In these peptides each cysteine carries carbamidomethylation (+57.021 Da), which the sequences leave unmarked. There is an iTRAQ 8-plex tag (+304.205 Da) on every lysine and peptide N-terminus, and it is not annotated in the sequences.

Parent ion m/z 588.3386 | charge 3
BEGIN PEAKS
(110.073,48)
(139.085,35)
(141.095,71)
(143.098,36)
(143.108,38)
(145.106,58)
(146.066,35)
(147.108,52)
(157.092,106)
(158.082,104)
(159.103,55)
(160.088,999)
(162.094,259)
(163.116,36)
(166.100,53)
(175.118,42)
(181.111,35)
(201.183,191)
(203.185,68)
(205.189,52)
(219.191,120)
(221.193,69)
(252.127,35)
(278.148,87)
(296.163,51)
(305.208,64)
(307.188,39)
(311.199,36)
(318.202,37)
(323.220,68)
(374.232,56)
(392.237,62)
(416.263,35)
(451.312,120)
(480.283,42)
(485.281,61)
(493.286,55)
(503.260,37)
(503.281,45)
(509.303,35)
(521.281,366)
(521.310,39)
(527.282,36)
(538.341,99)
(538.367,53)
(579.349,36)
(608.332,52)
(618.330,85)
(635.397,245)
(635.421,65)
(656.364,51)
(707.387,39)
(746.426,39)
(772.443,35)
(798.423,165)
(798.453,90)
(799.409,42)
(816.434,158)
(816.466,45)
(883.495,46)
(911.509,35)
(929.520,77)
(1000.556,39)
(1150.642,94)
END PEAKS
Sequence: SEPPTLAQPSK 99%
Precursor mass error: -8.3 ppm | Backbone bonds with an ion: 9 of 10 | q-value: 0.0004 | Organism: Mus musculus | Order not shown by the fragments: P4-T5
Peaks accounted for: 305.208: tag ion, 318.202: y(3) 2+, 392.237: b(1), 451.312: y(1), 493.286: a(2), 503.281: b(2)-H2O, 521.281: b(2), 521.310: y(2)-NH3, 538.341: y(2), 608.332: int PPTLAQ, 618.330: b(3), 635.397: y(3), 746.426: y(4)-NH3, 798.423: b(5)-H2O, 816.434: b(5), 816.466: y(5)-H2O, 911.509: b(6)-H2O, 929.520: b(6), 1000.556: b(7)

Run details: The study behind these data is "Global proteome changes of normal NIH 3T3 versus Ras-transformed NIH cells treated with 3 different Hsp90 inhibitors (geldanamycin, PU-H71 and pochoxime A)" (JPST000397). The sample is from Mus musculus. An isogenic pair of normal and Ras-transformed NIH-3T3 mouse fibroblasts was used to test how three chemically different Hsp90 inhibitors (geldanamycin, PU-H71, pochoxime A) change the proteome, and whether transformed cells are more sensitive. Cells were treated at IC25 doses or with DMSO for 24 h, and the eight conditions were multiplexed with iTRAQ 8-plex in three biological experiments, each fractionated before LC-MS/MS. Recorded for this sample: material: cultured fibroblast cells; time: 24 h treatment; medium: DMEM with 10% fetal bovine serum; mixed in run: normal NIH-3T3 and Ras-transformed NIH-3T3 cells treated with vehicle (DMSO), geldanamycin, PU-H71 or pochoxime A. The proteins were cleaved with trypsin. Instrument of acquisition: TripleTOF 5600.